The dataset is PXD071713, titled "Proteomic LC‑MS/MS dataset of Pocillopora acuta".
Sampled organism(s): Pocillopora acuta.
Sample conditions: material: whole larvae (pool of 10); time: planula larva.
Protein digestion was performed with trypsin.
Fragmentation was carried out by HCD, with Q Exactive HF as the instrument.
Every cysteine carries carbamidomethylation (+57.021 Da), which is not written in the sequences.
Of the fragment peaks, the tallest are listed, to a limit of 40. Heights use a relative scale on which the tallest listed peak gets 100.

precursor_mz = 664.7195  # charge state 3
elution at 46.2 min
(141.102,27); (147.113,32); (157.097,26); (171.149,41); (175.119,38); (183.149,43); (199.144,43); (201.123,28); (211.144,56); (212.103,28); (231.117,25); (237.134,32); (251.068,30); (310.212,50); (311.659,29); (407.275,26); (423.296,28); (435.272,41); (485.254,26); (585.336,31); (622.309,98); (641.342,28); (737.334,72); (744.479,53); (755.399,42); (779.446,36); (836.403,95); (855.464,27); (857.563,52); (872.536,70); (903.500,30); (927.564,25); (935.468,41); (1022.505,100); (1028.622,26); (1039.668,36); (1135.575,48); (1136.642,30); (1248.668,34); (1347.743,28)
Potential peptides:
1. VVVHPIVLLSVVDHFYR (99%)
Formula: C96H150N24O22
Theoretical neutral mass: 1991.1357 Da
Error: +0.5 ppm
Explained intensity: 71%
Cleavages seen: 12 of 16
Fragment assignments: a2 at 171.149, y1 at 175.119, internal-PI-CO at 183.149, b2 at 199.144, internal-LS at 201.123, internal-PI at 211.144, internal-VH at 237.134, internal-PIV at 310.212, y4++ at 311.659, a4 at 407.275, internal-PIVL at 423.296, b4 at 435.272, y3 at 485.254, y4 at 622.309, y5 at 737.334, b7 at 744.479, y13++ at 779.446, y6 at 836.403, b8 at 857.563, y7 at 935.468, y8 at 1022.505, b10-H2O at 1039.668, y9 at 1135.575, y10 at 1248.668, y11 at 1347.743